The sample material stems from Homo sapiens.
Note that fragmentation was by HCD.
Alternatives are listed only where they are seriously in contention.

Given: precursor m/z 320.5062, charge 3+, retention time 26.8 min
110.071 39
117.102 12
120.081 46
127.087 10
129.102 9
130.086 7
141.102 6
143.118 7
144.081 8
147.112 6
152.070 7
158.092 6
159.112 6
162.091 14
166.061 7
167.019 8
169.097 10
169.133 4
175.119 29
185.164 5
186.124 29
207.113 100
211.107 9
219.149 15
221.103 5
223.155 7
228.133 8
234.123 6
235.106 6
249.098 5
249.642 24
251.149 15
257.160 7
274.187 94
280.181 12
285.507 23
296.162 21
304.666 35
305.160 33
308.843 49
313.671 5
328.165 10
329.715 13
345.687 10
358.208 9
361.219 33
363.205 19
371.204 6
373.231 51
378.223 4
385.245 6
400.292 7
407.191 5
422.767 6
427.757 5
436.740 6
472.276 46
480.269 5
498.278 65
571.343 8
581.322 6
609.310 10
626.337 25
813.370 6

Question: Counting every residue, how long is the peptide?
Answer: Peptide length = 8 residues.

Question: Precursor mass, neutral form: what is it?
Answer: Result 958.497 Da; calc: (m/z − 1.00728) × 3.

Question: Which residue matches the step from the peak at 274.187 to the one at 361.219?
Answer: The spacing comes out at 87.032. That corresponds to serine (S), residue mass 87.032.

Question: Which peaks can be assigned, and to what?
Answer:
| m/z | ion |
|---|---|
| 175.119 | y1 +R |
| 274.187 | y2 +V |
| 361.219 | y3 +S |
| 498.278 | y4 +H |
| 249.642 | y4++ |
| 626.337 | y5 +Q |
| 313.671 | y5++ |
| 363.205 | y6++ +V |
| 436.740 | y7++ +F |
| 235.106 | b2 +SF |
| 158.092 | y1-NH3 |
| 257.160 | y2-NH3 |
| 480.269 | y4-H2O |
| 609.310 | y5-NH3 |
| 304.666 | y5-H2O++ |
| 305.160 | y5-NH3++ |
| 207.113 | a2 |
| 228.133 | VQ internal |
| 110.071 | immonium H |
| 120.081 | immonium F |

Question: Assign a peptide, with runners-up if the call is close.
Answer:
- SFVQHSVR, 0.99

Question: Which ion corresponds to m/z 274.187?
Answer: Identity of m/z 274.187: y2 - the last 2 residues (VR), charge 1+.

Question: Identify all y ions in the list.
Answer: y1, y2, y3, y4, y5, y6 and y7.

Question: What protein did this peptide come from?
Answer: Zinc finger and BTB domain-containing protein 48 (ZBTB48, P10074), residues 4 to 11.